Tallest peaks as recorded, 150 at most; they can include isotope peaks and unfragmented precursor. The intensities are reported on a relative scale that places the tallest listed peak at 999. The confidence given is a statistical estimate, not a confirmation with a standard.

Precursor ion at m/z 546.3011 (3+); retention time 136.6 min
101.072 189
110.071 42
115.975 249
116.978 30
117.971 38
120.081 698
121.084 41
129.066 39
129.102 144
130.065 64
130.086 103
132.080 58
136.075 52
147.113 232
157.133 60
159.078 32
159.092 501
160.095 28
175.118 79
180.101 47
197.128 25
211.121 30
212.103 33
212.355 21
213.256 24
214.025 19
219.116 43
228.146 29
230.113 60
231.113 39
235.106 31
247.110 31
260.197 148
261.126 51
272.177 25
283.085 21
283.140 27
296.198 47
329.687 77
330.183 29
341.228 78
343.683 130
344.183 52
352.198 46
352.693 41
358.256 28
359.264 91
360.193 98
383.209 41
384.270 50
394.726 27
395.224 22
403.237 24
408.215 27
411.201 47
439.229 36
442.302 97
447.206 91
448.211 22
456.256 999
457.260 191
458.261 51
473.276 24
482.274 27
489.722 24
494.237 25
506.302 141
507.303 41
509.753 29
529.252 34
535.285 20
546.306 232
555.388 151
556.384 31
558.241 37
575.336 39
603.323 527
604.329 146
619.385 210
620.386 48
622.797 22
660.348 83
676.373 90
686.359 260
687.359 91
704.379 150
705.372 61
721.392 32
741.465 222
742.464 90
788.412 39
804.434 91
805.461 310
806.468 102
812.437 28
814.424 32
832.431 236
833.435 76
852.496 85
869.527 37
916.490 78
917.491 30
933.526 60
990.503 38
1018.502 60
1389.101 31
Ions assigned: y1 (147.113); y2 (260.197); y3 (359.264); y4 (506.302); y5 (619.385); y6 (805.461); y6^2 (403.237); y7 (933.526); y11^2 (705.372); b2 (228.146); b3 (341.228); b4 (456.256); b5 (603.323); b6 (704.379); b6^2 (352.693); b7 (832.431); b8 (1018.502); b8^2 (509.753); y1-18 (129.102); y1-17 (130.086); y4-64 (442.302); y5-64 (555.388); y6-64 (741.465); y6-17^2 (394.726); y7-64 (869.527); y7-17 (916.490); b2-17 (211.121); b4-17 (439.229); b6-18 (686.359); b6-18^2 (343.683); b7-18 (814.424); a6 (676.373); a7 (804.434); internal-TQ-18 (212.103); internal-M[Oxidation]V-28 (219.116); internal-TQ (230.113); internal-M[Oxidation]V (247.110); internal-LM[Oxidation] (261.126); internal-LM[Oxidation]V (360.193); internal-WLM[Oxidation] (447.206); internal-LM[Oxidation]VL (473.276); imm Q (101.072); imm F (120.081); imm W (159.092); imm F M+1 (121.084); imm W M+1 (160.095); b6-18^2 M+1 (344.183); y6-17^2 M+1 (395.224); internal-WLM[Oxidation] M+1 (448.211); b4 M+1 (457.260); b4 M+2 (458.261); y4 M+1 (507.303); b5 M+1 (604.329); y5 M+1 (620.386); b6-18 M+1 (687.359); y6-64 M+1 (742.464); y6 M+1 (806.468); b7 M+1 (833.435); y7-17 M+1 (917.491)
First choice: RALDFTQWLM[Oxidation]VLK
Conf.: 99%
Theoretical neutral mass: 1635.8807 Da
Mass error: +0.5 ppm
Intensity explained: 78%
Protein's organism: Mus musculus
Measured neutral mass: 1635.881 Da
Peptide ends: one end was not made by the enzyme
Order taken from the database: R1-A2

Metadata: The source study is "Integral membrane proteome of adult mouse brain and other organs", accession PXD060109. Sampled organism(s): Mus musculus. Sample conditions: genotype: wild type; material: skeletal muscle; extract: integral membrane fraction (carbonate-extracted); time: adult. Proteins were cut into peptides with trypsin.